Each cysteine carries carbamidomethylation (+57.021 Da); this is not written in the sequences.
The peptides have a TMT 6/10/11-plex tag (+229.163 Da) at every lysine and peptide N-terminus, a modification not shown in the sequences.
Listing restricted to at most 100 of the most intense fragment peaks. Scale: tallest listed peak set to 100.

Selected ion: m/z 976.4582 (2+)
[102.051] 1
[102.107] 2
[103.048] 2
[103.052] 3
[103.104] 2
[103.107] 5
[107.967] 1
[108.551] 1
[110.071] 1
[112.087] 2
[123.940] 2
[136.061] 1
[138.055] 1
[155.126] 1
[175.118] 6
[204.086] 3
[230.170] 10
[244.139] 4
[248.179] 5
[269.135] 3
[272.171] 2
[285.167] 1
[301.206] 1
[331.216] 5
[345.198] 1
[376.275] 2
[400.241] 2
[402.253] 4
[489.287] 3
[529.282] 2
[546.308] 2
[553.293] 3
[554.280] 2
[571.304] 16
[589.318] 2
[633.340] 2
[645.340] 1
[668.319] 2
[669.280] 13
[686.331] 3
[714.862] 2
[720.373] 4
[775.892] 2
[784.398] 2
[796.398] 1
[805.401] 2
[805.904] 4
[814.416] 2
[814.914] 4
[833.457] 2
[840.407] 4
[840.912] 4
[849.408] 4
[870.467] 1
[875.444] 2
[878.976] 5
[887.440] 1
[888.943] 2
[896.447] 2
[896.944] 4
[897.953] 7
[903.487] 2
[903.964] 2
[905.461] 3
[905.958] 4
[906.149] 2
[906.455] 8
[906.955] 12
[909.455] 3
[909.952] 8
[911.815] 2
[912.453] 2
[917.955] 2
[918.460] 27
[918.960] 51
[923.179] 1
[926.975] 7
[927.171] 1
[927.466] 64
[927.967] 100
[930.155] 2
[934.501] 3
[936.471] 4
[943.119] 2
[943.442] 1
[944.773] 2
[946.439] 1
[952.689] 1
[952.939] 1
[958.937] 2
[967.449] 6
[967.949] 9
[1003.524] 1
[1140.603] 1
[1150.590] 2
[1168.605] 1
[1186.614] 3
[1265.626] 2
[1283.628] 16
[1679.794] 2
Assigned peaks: y1+ +R at 175.12, y5+ at 669.28, b1+ +T at 331.22, b2+ +A at 402.25, b3+ +S at 489.29, b4+ +G at 546.31, b5+ +S at 633.34, b6+ +S at 720.37, b7+ +I at 833.46, b8+ +T at 934.50, b10+ +SF at 1168.61, b11+ +D at 1283.63, b14++ +GNR at 805.90, y2-H3PO4+ at 244.14, y3-H3PO4+ at 400.24, y5-H3PO4+ at 571.30, y6-H3PO4+ at 686.33, b9-H2O+ at 1003.52, b10-H2O+ at 1150.59, b11-H2O+ at 1265.63, b15-H3PO4++ at 840.41, a10+ at 1140.60, precursor-H3PO4++ at 927.47, precursor-H2O++ at 967.45, precursor-NH3++ at 967.95, R-NH3 immonium at 112.09, intact tag at 230.17, b15-H3PO4++ isotope at 840.91, precursor-H3PO4++ isotope at 927.97
Candidate: TASGSSITSFDGNRS[Phospho]R
Conf.: high
Alternatives: none found
Calculated monoisotopic mass: 1950.8999 Da
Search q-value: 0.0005
Protein: Protein NDRG1a isoform X1 (ndrg1a, A0AC58HZ95)

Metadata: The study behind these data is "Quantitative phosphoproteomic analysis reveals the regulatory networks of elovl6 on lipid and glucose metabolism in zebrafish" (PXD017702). The sample is from Danio rerio. The study asks how loss of the fatty acid elongase elovl6 rewires lipid and glucose metabolism in zebrafish liver. Livers of wild-type and elovl6 knockout fish (three fish pooled per sample, three samples per genotype) were analysed by transcriptomics, TMT proteomics and TMT phosphoproteomics. These runs are high-pH fractions of one TMT-labelled, phosphopeptide-enriched pool holding both genotypes. Proteolysis was carried out with trypsin. Which instrument and fragmentation? Q Exactive Plus and HCD.